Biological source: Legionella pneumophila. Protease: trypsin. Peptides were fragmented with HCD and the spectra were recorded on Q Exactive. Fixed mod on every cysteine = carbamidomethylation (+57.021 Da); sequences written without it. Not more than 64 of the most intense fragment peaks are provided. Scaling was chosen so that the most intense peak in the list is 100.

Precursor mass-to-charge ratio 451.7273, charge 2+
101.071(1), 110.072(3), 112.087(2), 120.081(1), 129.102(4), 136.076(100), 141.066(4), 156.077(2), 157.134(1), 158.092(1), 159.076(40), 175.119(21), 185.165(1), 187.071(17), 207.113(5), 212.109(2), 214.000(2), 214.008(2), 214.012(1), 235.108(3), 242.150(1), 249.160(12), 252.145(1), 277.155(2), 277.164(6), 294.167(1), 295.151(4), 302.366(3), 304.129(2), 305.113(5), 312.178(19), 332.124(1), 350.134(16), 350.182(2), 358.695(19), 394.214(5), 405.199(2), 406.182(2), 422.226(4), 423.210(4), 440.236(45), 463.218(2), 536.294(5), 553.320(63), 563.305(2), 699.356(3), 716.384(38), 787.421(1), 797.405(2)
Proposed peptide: DAYLQHR - 99%
Mods: none; Bond coverage: 6 of 6; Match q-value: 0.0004; Measured neutral mass: 901.440 Da; Order not fixed by the main ion series: none
Explained peaks:
101.071(1) = imm. Q, 110.072(3) = imm. H, 112.087(2) = imm. R-17, 120.081(1) = unassigned, 129.102(4) = unassigned, 136.076(100) = imm. Y, 141.066(4) = unassigned, 156.077(2) = unassigned, 157.134(1) = unassigned, 158.092(1) = y1-17, 159.076(40) = a2, 175.119(21) = y1, 185.165(1) = unassigned, 187.071(17) = b2, 207.113(5) = AY-28 internal, 212.109(2) = unassigned, 214.000(2) = unassigned, 214.008(2) = unassigned, 214.012(1) = unassigned, 235.108(3) = AY internal, 242.150(1) = LQ internal, 249.160(12) = YL-28 internal, 252.145(1) = unassigned, 277.155(2) = YL internal, 277.164(6) = y4^2, 294.167(1) = y2-18, 295.151(4) = y2-17, 302.366(3) = unassigned, 304.129(2) = unassigned, 305.113(5) = unassigned, 312.178(19) = y2, 332.124(1) = b3-18, 350.134(16) = b3, 350.182(2) = y5-17^2, 358.695(19) = y5^2, 394.214(5) = y6^2, 405.199(2) = unassigned, 406.182(2) = unassigned, 422.226(4) = y3-18, 423.210(4) = y3-17, 440.236(45) = y3, 463.218(2) = b4, 536.294(5) = y4-17, 553.320(63) = y4, 563.305(2) = unassigned, 699.356(3) = y5-17, 716.384(38) = y5, 787.421(1) = y6, 797.405(2) = unassigned